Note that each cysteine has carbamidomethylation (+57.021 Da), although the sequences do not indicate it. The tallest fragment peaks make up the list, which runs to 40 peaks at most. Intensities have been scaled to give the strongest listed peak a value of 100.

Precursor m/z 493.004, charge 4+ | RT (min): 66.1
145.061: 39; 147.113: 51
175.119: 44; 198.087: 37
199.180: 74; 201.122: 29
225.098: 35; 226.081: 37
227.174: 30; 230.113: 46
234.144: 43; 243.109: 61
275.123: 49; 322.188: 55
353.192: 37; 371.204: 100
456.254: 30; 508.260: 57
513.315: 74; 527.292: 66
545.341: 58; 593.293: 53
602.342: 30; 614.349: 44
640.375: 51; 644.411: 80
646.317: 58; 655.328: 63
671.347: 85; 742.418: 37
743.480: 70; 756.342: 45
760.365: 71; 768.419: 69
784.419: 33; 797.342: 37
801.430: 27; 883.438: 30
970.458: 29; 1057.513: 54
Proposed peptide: GSALRGELQSSDLFHHSK [99%]
Monoisotopic mass: 1967.9813 Da | Explained intensity: 40% | Cleavages seen: 12 of 17 | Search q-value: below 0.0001 | From protein: Procollagen-lysine,2-oxoglutarate 5-dioxygenase 1 (PLOD1, Q02809) | Protein positions: 459-476 | Precursor neutral mass: 1967.987 Da
Ions assigned:
m/z 145.061: b2
m/z 147.113: y1
m/z 198.087: b3-H2O
m/z 234.144: y2
m/z 353.192: y3-H2O
m/z 371.204: y3
m/z 456.254: internal-LRGE
m/z 508.260: y4
m/z 593.293: y10^2+
m/z 655.328: y5
m/z 671.347: b7
m/z 768.419: y6
m/z 784.419: b8
m/z 883.438: y7
m/z 970.458: y8
m/z 1057.513: y9

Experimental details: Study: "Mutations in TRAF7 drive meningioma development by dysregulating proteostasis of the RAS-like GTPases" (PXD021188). The sample was sourced from Homo sapiens. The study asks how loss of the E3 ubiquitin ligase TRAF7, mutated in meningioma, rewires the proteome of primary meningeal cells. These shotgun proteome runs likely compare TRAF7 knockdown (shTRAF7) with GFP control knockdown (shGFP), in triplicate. Sample conditions: material: primary meningeal cells; extract: tryptic digest, total proteome. Digestion protease: trypsin. Instrument used: Q Exactive HF.